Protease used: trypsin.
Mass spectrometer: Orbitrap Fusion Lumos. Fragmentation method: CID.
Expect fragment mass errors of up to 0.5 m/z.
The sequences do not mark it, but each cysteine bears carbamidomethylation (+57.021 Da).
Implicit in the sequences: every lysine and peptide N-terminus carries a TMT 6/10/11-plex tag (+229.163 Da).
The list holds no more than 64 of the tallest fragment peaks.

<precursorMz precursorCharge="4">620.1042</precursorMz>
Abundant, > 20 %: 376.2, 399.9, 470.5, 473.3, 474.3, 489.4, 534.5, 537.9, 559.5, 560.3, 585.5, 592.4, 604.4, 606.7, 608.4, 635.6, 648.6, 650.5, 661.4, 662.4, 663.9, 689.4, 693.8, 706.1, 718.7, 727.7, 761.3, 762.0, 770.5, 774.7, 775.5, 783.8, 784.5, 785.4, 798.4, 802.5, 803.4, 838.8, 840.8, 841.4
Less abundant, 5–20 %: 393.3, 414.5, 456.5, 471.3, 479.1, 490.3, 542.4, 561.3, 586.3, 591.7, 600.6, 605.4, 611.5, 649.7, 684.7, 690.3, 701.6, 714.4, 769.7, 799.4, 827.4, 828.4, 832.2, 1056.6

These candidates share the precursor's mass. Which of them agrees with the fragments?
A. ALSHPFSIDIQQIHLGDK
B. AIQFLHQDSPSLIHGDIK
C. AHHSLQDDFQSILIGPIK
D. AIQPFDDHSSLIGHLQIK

Selected: B, AIQFLHQDSPSLIHGDIK. Matches (b and y ions) = 10 for A, 27 for B, 8 for C and 6 for D.

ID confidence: 99%
Assigned peaks:
840.8 b13++
661.4 y4
399.9 y5++
559.5 y13+++
606.7 b14+++
663.9 b16+++
706.1 y11++
802.5 b5
489.4 y2
662.4 y4 M+1
376.2 y1
604.4 y3
534.5 b7++
838.8 y13++
689.4 b4
798.4 y5
803.4 b5 M+1
727.7 b11++
648.6 y10++
635.6 b9++
456.5 y6++
471.3 y11+++ or y2-H2O
799.4 y5 M+1
690.3 b4 M+1
605.4 y3 M+1
542.4 b3